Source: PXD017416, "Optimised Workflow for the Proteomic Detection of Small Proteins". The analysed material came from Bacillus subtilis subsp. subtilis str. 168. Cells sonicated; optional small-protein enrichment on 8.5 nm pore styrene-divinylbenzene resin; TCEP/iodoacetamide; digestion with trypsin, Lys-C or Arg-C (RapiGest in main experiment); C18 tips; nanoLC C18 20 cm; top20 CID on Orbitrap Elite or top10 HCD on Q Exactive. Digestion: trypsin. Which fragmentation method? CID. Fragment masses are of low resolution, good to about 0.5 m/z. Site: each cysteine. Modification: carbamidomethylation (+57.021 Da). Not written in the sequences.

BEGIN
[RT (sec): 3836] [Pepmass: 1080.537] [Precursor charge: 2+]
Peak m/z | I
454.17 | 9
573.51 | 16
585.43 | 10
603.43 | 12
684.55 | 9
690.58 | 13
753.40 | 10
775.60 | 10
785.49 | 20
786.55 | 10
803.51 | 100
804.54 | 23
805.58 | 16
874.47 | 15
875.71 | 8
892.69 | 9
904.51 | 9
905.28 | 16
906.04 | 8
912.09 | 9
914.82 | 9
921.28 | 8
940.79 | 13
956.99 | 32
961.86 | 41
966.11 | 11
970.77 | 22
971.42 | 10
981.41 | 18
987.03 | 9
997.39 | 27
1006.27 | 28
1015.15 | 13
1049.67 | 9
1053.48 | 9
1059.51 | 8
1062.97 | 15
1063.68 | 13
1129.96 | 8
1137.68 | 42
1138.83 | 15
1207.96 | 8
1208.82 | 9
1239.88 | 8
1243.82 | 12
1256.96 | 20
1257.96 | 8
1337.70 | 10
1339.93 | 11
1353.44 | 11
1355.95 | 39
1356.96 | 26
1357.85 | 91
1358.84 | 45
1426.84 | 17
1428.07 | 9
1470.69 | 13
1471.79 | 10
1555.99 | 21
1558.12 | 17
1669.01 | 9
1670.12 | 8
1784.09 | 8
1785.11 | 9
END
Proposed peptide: TEMKISLPENLVAELDGVAM
Probability correct: 99%
Other possibilities: n/a
Cleavages seen: 10 of 19
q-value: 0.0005
From protein: Antitoxin EndoAI (ndoAI, P96621)
Peak labels: 585.43 is b5-H2O; 603.43 is b5; 690.58 is b6; 775.60 is a7; 785.49 is b7-H2O; 803.51 is b7; 804.54 is b7 M+1; 904.51 is y9; 921.28 is b17(2+); 956.99 is y18-H2O(2+); 961.86 is b18-H2O(2+); 1239.88 is b11-NH3; 1243.82 is y12-NH3; 1256.96 is b11; 1257.96 is b11 M+1; 1339.93 is y13-H2O; 1355.95 is b12; 1356.96 is b12 M+1; 1357.85 is y13; 1358.84 is y13 M+1; 1426.84 is b13; 1470.69 is y14; 1471.79 is y14 M+1; 1555.99 is b14; 1558.12 is y15; 1669.01 is b15; 1670.12 is b15 M+1; 1784.09 is b16; 1785.11 is b16 M+1